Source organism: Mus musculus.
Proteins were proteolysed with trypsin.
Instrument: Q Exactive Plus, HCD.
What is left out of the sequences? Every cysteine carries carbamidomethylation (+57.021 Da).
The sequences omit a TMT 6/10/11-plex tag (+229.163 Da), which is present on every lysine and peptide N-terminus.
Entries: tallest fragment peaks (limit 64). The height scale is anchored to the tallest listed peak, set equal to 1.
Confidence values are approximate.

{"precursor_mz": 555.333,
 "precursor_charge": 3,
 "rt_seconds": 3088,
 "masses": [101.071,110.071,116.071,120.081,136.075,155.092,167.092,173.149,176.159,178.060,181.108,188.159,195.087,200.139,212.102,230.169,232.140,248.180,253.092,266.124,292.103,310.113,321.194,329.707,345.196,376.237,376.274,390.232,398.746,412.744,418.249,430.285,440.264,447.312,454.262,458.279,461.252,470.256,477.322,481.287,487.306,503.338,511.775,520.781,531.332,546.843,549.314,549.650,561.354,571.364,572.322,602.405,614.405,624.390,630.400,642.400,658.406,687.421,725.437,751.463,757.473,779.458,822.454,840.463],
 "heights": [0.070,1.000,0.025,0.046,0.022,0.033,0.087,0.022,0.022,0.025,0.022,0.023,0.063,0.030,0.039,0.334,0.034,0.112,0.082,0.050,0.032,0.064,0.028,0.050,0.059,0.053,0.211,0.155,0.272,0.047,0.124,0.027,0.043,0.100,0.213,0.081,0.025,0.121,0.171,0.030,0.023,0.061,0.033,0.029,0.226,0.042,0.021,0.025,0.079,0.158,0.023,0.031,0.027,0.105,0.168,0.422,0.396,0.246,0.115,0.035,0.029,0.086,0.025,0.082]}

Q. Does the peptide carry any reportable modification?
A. Negative.

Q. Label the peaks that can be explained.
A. y1 = 376.274, y2 = 447.312, y3 = 561.354, y4 = 658.406, y4(2+) = 329.707, y5 = 757.473, b1 = 345.196, b2 = 458.279, b3 = 571.364, b4 = 642.400, b5 = 779.458, b5(2+) = 390.232, b6(2+) = 454.262, y4-NH3(2+) = 321.194, b4-H2O = 624.390, a2 = 430.285, a4 = 614.405, a5 = 751.463, int. PN = 212.102, int. HQ = 266.124, immonium Q = 101.071, immonium H = 110.071, tag ion = 230.169

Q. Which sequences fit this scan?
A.
- DILAHQVPNAK | high, 99%